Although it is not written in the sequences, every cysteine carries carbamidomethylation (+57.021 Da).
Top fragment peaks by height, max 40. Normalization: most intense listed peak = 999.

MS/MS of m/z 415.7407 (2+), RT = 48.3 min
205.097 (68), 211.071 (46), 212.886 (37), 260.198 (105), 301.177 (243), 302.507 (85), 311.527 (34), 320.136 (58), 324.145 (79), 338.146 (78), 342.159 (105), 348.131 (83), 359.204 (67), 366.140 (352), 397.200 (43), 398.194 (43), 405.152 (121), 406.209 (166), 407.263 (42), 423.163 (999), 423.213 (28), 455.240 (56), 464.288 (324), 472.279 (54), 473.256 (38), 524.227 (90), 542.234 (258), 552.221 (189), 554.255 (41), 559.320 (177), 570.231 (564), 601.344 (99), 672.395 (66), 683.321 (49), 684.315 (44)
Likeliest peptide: ASLSLPSR
Confidence: uncertain
Lower-ranked matches: -
Peak assignments: 359.204 -> y3; 472.279 -> b5; 559.320 -> y5; 672.395 -> y6

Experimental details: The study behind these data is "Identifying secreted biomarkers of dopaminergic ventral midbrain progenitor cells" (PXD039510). The sample was prepared from Homo sapiens. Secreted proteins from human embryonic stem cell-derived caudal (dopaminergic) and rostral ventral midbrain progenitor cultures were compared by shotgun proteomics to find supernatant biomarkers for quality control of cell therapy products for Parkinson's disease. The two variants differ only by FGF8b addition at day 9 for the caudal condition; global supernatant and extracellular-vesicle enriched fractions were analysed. Recorded for this sample: method: label-free LC-MS/MS, Q Exactive HF-X. Proteins were cut into peptides with trypsin. Ions fragmented via HCD.